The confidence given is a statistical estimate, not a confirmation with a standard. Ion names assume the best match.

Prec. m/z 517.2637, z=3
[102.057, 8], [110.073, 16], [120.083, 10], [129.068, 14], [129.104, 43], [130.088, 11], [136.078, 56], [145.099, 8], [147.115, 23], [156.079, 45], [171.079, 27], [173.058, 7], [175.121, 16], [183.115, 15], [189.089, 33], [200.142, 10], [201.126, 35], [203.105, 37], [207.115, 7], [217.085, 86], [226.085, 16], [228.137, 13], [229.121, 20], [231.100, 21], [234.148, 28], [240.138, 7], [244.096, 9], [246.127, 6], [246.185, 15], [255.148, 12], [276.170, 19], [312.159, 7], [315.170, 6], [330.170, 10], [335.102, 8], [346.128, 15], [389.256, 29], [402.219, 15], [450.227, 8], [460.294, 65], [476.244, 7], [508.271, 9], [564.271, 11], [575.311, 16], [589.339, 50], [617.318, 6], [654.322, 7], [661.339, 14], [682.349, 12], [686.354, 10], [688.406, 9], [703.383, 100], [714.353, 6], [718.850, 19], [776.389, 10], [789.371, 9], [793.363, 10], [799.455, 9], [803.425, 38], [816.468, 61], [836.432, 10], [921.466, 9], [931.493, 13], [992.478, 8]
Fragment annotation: y1-H2O (129.10) | a2 (201.13) | y2 (234.15) | y1 (147.12) | b2 (229.12) | y13²⁺ (718.85) | y12²⁺ (661.34) | y1-NH3 (130.09) | y7 (793.36) | y8 (921.47) | imm(E) (102.06) | y4 (450.23)
Proposed peptide: LDGTLEKLDDTDSK
Estimated probability: 90%
Alternative assignments: none found
PTMs: none
Calculated monoisotopic mass: 1548.7519 Da
Precursor mass error: +11.2 ppm
Intensity explained: 18%
Bonds covered: 7 of 13
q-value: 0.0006
Species: Carnobacterium maltaromaticum
Precursor neutral mass: 1548.769 Da
Order taken from the database: G3-E6, L8-D10, T11-D12
Probable second peptide in the scan: TDLNEALTR [z=2] - y1 (175.12) | b2 (217.09) | y2 (276.17) | b3 (330.17) | y3 (389.26) | y4 (460.29) | y5 (589.34) | y6 (703.38) | y7 (816.47) | y8 (931.49)

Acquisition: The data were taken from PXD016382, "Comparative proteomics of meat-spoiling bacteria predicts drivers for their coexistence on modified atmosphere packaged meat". Experimental condition: material: bacterial cells; medium: meat simulation medium; time: exponential growth phase. The peptides come from proteins digested with trypsin. Spectra were recorded on Q Exactive HF-X using HCD fragmentation.